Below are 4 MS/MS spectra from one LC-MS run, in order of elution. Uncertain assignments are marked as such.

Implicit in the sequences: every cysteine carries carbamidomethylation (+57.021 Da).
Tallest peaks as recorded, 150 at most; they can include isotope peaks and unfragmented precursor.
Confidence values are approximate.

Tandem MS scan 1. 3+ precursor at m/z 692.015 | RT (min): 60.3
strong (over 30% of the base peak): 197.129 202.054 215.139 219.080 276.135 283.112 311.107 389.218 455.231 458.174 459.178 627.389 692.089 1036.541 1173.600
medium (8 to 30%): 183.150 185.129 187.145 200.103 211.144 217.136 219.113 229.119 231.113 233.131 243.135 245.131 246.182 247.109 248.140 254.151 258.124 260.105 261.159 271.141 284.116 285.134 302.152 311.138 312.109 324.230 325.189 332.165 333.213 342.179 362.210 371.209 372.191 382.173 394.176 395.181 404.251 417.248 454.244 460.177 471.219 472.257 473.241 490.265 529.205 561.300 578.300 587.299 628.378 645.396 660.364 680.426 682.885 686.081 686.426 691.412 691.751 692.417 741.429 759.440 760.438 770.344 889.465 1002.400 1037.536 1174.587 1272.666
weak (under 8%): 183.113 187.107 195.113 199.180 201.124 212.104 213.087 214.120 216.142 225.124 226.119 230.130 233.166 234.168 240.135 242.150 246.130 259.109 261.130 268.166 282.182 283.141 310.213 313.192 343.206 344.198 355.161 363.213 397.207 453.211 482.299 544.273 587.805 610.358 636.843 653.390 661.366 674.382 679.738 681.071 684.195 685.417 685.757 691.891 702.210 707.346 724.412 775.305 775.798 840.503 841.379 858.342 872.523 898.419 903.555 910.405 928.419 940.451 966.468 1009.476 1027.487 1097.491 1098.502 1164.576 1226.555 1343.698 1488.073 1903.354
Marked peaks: 246.182 [y2 +VK] | 333.213 [y3 +S] | 404.251 [y4 +A] | 645.396 [y6 +QL] | 889.465 [y8 +ED] | 1036.541 [y9 +F] | 1173.600 [y10 +H] | 587.299 [y10(2+)] | 1272.666 [y11 +V] | 1343.698 [y12 +A] | 219.080 [b2 +SM] | 332.165 [b3 +I] | 627.389 [y6-H2O] | 578.300 [y10-H2O(2+)] | 770.344 [b15-H2O(2+)] | 200.103 [internal AGA] | 214.120 [internal AAA] | 242.150 [internal AAV] | 271.141 [internal AGAA] | 529.205 [internal HFED] | 587.805 [y10(2+)+i] | 1037.536 [y9+i]
Ranked matches:
  SMIEAGAAAVHFEDQLASVK, leaning
  AM[Oxidation]IEAGAAAVHFEDQLASVK, doubtful
Different peptides fit this precursor.

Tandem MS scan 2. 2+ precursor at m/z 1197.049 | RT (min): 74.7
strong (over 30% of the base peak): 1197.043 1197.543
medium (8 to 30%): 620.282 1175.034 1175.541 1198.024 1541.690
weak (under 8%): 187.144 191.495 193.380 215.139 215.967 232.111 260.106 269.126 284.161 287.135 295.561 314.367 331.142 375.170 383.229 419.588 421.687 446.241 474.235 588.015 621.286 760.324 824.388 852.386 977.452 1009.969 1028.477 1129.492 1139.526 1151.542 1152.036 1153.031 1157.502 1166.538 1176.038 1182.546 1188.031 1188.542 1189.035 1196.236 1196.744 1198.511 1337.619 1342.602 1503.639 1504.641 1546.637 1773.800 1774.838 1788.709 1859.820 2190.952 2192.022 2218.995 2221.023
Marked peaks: 620.282 [y6] | 1139.526 [y11] | 1337.619 [y13 +PT] | 1541.690 [y15 +GF] | 1009.969 [y19(2+)] | 215.139 [b2 +TL] | 375.170 [b3 +C] | 474.235 [b4 +V] | 852.386 [b7 +VQE[Cation:Na]] | 1773.800 [b16] | 2218.995 [b21] | 287.135 [y2-NH3] | 187.144 [a2] | 446.241 [a4] | 1188.031 [precursor-H2O(2+)] | 1197.043 [precursor(2+)] | 232.111 [internal CV-CO] | 260.106 [internal CV] | 621.286 [y6+i] | 1188.542 [precursor-H2O(2+)+i] | 1189.035 [precursor-H2O(2+)+2i] | 1197.543 [precursor(2+)+i]
Ranked matches:
  TLCVVQEGFPTYGGLEGGAMER, carrying a sodium ion in place of a proton (+21.982 Da) at an undetermined site, tentative

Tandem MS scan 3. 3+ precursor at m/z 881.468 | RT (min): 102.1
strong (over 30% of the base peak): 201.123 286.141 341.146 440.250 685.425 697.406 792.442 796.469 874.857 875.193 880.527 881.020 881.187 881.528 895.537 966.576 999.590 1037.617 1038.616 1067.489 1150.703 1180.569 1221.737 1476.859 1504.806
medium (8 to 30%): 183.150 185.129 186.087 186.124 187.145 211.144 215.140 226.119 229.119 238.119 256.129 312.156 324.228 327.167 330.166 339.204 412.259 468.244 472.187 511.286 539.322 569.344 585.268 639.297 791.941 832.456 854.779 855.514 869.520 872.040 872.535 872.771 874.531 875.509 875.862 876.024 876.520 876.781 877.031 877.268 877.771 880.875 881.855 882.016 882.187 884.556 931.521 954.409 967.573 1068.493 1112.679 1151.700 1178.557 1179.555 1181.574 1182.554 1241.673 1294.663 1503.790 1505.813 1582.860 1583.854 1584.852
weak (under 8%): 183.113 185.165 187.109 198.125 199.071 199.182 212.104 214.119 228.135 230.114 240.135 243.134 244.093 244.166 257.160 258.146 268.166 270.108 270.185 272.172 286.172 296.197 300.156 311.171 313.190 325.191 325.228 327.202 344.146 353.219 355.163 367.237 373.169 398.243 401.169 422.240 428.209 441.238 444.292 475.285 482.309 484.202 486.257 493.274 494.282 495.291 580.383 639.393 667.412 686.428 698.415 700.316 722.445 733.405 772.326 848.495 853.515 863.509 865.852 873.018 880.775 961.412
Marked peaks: 475.285 [y5] | 685.425 [y7 +PI] | 884.556 [y9 +AK] | 999.590 [y10 +N[Deamidated]] | 1112.679 [y11 +I] | 1583.854 [y15] | 792.442 [y15(2+)] | 201.123 [b2 +LS] | 486.257 [b5 +LGD] | 286.172 [y6-NH3(2+)] | 667.412 [y7-H2O] | 183.113 [b2-H2O] | 296.197 [b3-H2O] | 353.219 [b4-H2O] | 468.244 [b5-H2O] | 686.428 [y7+i] | 1584.852 [y15+i]
Ranked matches:
  LSLGDLDTLMPQDMIN[Deamidated]AKPISAAVK, fairly confident

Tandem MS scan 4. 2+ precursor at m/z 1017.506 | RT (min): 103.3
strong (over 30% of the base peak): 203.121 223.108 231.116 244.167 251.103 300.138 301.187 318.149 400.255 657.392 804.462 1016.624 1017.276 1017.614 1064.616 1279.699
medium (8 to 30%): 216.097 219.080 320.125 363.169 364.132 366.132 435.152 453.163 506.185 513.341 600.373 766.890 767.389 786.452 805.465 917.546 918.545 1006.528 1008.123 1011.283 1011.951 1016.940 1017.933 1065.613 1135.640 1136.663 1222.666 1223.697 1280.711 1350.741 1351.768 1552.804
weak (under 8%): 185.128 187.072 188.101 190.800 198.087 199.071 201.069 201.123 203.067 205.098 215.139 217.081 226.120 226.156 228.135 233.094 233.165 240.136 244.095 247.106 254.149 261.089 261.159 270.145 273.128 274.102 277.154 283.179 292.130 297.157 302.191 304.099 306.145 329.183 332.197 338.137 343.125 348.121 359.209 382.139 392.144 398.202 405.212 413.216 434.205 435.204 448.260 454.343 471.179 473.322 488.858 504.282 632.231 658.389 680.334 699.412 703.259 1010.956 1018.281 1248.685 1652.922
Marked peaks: 244.167 [y2 +PK] | 301.187 [y3 +G] | 400.255 [y4 +V] | 513.341 [y5 +L] | 600.373 [y6 +S] | 657.392 [y7 +G] | 804.462 [y8 +F] | 917.546 [y9 +I] | 1064.616 [y10 +F] | 1135.640 [y11 +A] | 1279.699 [y13 +GS] | 1350.741 [y14 +A] | 1552.804 [y16 +SD] | 231.116 [b2 +VM] | 318.149 [b3 +S] | 226.156 [y2-H2O] | 283.179 [y3-H2O] | 786.452 [y8-H2O] | 300.138 [b3-H2O] | 203.121 [a2] | 187.072 [internal DA] | 198.087 [internal AGS-H2O] | 201.069 [internal MS-H2O] | 201.123 [internal SL] | 203.067 [internal SD] | 205.098 [internal FG] | 216.097 [internal AGS] | 219.080 [internal MS] | 223.108 [internal SY-CO] | 233.094 [internal SY-H2O] | 233.165 [internal FI-CO] | 244.095 [internal DAG] | 251.103 [internal SY] | 254.149 [internal VGP] | 261.159 [internal FI] | 274.102 [internal SDA] | 292.130 [internal FGS] | 306.145 [internal SAF] | 320.125 [internal SYS-H2O] | 332.197 [internal AFI] | 338.137 [internal SYS] | 348.121 [internal YSD-H2O] | 363.169 [internal GSAF] | 366.132 [internal YSD] | 405.212 [internal IFGS] | 453.163 [internal SYSD] | 302.191 [y3+i] | 658.389 [y7+i] | 805.465 [y8+i] | 918.545 [y9+i] | 1065.613 [y10+i] | 1280.711 [y13+i]
Ranked matches:
  VMSYSDAGSAFIFGSLVGPK via the M+1 peak, confident

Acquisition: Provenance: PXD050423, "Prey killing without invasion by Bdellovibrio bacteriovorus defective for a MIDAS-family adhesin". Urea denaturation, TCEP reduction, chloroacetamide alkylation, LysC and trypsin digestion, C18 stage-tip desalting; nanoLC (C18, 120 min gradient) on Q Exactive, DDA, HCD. The digestion used trypsin. The spectra come from Q Exactive, and fragmentation was by HCD.